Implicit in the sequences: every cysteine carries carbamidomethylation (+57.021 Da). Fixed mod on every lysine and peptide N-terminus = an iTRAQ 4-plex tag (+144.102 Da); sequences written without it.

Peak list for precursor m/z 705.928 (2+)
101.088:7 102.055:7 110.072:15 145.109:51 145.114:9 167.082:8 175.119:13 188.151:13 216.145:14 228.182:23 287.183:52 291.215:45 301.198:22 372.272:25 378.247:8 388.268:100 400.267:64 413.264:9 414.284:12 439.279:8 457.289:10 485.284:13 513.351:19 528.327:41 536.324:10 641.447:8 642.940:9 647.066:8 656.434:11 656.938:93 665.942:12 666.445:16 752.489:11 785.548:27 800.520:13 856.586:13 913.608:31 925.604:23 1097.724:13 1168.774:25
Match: AAILKAS(ph)PK
Chance of being right: 0.99
Modifications: phosphorylation on S7; Chemical formula: C53[13C]9H112N14[15N]3O17P; Monoisotopic mass: 1409.8373 Da; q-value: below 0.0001; Order not fixed by the main ion series: none
Marked peaks:
whole tag 145.109
a1 188.151
b1 216.145
b2 287.183
y1 291.215
a3 372.272
y2 388.268
b3 400.267
y3-H3PO4 457.289
b4 513.351
y4-H3PO4 528.327
prec-H3PO4 2+ 656.938
b5 785.548
y5-H3PO4 800.520
b6 856.586
y6-H3PO4 913.608
b7-H3PO4 925.604
y8-H3PO4 1097.724

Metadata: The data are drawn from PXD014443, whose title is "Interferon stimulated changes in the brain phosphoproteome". Sample species: Mus musculus. Sample conditions: material: primary astrocytes; extract: singly phosphorylated peptides; fraction: 2. Digestion protease: trypsin. Acquisition instrument: Q Exactive.